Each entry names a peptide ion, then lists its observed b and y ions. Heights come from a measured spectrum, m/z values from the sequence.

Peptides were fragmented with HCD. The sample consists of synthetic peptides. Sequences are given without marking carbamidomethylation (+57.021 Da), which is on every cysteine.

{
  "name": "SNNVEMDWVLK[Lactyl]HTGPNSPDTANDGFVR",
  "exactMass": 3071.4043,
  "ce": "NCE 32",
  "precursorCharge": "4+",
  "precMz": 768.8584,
  "productMz": [175.119, 202.082, 274.187, 297.156, 316.125, 354.177, 389.696, 415.194, 421.256, 478.277, 544.236, 546.259, 562.261, 589.775, 593.304, 632.297, 646.797, 675.277, 695.323, 707.347, 774.358, 778.384, 789.362, 790.304, 827.376, 842.393, 842.887, 879.432, 942.945, 976.383, 994.459, 999.487, 1049.022, 1075.451, 1091.512, 1142.061, 1178.544, 1183.540, 1199.575, 1240.561, 1388.651, 1389.639, 1525.710, 1626.758, 1683.780, 1684.767, 1780.832],
  "height": [56, 96, 18, 4, 81, 6, 5, 27, 9, 95, 22, 72, 3, 14, 67, 6, 2, 11, 1, 100, 3, 53, 1, 7, 2, 3, 5, 53, 1, 8, 45, 11, 10, 5, 39, 1, 6, 1, 9, 1, 5, 5, 1, 2, 3, 3, 1],
  "assignment": ["y1", "b2", "y2", "y5(2+)", "b3", "y6(2+)", "y7(2+)", "b4", "y3", "y4", "b5", "y10(2+)", "y16(3+)", "y11(2+)", "y5", "b16(3+)", "y12(2+)", "b6", "y13(2+)", "y6", "y15(2+)", "y7", "b21(3+)", "b7", "b22(3+)", "b14(2+)", "y16(2+)", "y8", "y17(2+)", "b8", "y9", "y18(2+)", "y19(2+)", "b9", "y10", "y20(2+)", "y11", "b21(2+)", "y21(2+)", "b22(2+)", "b11", "y13", "b12", "b13", "b14", "y16", "b15"]
}

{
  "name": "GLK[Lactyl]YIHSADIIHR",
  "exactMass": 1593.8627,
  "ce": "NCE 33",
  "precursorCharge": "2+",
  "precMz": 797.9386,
  "productMz": [171.113, 175.119, 312.178, 371.229, 425.262, 474.754, 531.296, 534.292, 538.346, 612.828, 647.376, 712.886, 724.410, 784.435, 811.442, 948.501, 1057.531, 1061.585, 1224.648, 1283.699],
  "height": [8, 35, 8, 91, 7, 12, 8, 20, 32, 7, 4, 14, 18, 8, 50, 100, 8, 38, 34, 4],
  "assignment": ["b2", "y1", "y2", "b3", "y3", "y8(2+)", "y9(2+)", "b4", "y4", "y10(2+)", "b5", "y11(2+)", "y6", "b6", "y7", "y8", "b9", "y9", "y10", "b11"]
}

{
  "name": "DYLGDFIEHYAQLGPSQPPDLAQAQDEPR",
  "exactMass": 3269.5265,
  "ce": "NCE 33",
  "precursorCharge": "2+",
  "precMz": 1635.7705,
  "productMz": [175.119, 272.172, 279.098, 392.182, 401.214, 516.241, 564.230, 644.300, 711.298, 715.337, 824.383, 843.396, 914.433, 953.425, 1027.517, 1090.484, 1142.544, 1239.596, 1253.547, 1324.584, 1336.649, 1452.643, 1565.727, 1622.749, 1648.792, 1705.814],
  "height": [24, 100, 12, 8, 36, 8, 9, 9, 17, 18, 11, 14, 18, 10, 77, 38, 10, 19, 29, 17, 95, 19, 14, 8, 16, 36],
  "assignment": ["y1", "y2", "b2", "b3", "y3", "y4", "b5", "y5", "b6", "y6", "b7", "y7", "y8", "b8", "y9", "b9", "y10", "y11", "b10", "b11", "y12", "b12", "b13", "b14", "y15", "y16"]
}

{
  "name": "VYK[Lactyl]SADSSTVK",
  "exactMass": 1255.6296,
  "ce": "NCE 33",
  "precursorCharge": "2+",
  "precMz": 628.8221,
  "productMz": [147.113, 246.181, 263.139, 311.166, 347.229, 434.261, 463.255, 497.756, 521.293, 621.324, 636.320, 707.357, 794.389, 994.505],
  "height": [100, 29, 17, 95, 9, 6, 18, 8, 13, 23, 14, 17, 79, 31],
  "assignment": ["y1", "y2", "b2", "b5(2+)", "y3", "y4", "b3", "y9(2+)", "y5", "b5", "y6", "y7", "y8", "y9"]
}

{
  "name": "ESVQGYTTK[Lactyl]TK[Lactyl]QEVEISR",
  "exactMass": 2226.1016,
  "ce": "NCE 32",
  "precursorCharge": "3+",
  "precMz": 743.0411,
  "productMz": [175.119, 217.082, 262.151, 430.727, 444.209, 504.278, 530.785, 533.756, 603.346, 664.294, 681.367, 731.891, 732.389, 860.447, 862.423, 866.389, 983.486, 1060.563, 1066.505, 1161.611, 1167.553, 1361.727, 1462.775],
  "height": [67, 21, 35, 2, 4, 56, 12, 10, 53, 4, 16, 8, 46, 100, 4, 12, 2, 33, 8, 54, 1, 7, 4],
  "assignment": ["y1", "b2", "y2", "y7(2+)", "b4", "y4", "y8(2+)", "b9(2+)", "y5", "b6", "y10(2+)", "y11(2+)", "y6", "y7", "b14(2+)", "b8", "b16(2+)", "y8", "b9", "y9", "b10", "y10", "y11"]
}